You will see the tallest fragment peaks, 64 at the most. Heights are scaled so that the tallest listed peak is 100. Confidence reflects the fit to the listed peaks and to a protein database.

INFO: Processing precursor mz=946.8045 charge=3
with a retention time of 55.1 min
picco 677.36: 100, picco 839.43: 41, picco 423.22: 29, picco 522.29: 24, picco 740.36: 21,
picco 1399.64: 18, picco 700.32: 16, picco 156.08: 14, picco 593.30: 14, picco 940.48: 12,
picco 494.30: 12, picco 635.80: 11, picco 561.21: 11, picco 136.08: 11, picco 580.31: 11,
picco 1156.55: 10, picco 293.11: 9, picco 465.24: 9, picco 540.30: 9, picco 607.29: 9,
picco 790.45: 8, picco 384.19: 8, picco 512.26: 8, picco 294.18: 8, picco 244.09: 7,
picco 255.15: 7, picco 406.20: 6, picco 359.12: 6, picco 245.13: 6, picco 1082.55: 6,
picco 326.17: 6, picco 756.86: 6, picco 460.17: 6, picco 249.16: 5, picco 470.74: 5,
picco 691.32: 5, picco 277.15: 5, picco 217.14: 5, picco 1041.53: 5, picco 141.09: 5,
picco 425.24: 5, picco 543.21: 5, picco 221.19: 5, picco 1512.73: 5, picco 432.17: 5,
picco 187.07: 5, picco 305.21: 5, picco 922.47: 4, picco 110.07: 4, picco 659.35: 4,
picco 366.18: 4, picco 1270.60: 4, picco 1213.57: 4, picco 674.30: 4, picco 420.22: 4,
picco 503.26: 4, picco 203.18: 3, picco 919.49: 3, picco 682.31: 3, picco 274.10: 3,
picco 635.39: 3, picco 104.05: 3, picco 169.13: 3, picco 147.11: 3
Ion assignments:
* 156.08 = y1+
* 255.15 = y2+
* 384.19 = y3+
* 580.31 = y5+
* 677.36 = y6+
* 790.45 = y7+
* 919.49 = y8+
* 1082.55 = y9+
* 465.24 = b1+
* 593.30 = b3+
* 740.36 = b4+
* 839.43 = b5+
* 940.48 = b6+
* 1041.53 = b7+
* 1156.55 = b8+
* 1213.57 = b9+
* 1270.60 = b10+
* 1399.64 = b11+
* 1512.73 = b12+
* 366.18 = y3-H2O+
* 659.35 = y6-H2O+
* 922.47 = b6-H2O+
* 187.07 = internal GE
* 217.14 = internal LM-CO
* 244.09 = internal GGE
* 245.13 = internal LM
* 249.16 = internal LY-CO
* 274.10 = internal TDG
* 277.15 = internal LY
* 293.11 = internal YE
* 294.18 = internal PPV
* 326.17 = internal PVE
* 359.12 = internal DGGE
* 406.20 = internal LYE
* 423.22 = internal PPVE
* 425.24 = internal PVEV
* 522.29 = internal PPVEV
* 104.05 = imm M
* 110.07 = imm H
* 136.08 = imm Y
Leading candidate: (itraq8)-C(cam)GAFVTTDGGELMLYELPPVEVH (99%)
Modified residues: an iTRAQ 8-plex tag on the N-terminus and carbamidomethylation on C1
Elemental formula: C120[13C]7H196N29[15N]O39S2
Theoretical neutral mass: 2837.3923 Da
Error: -0.2 ppm
Share of listed intensity explained: 76%
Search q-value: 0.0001
Peptide ends: one end was not made by the enzyme
Stretches of unproven order: G2-A3, M13-L14, P19-V20

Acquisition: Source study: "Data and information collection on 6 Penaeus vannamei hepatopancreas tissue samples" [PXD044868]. Organism of origin: Penaeus vannamei. Conditions of this sample: material: hepatopancreas; treatment: white spot syndrome virus infection; time: 12 h post infection. Proteolytic enzyme: trypsin. The mass spectrometer used for acquisition was Q Exactive HF.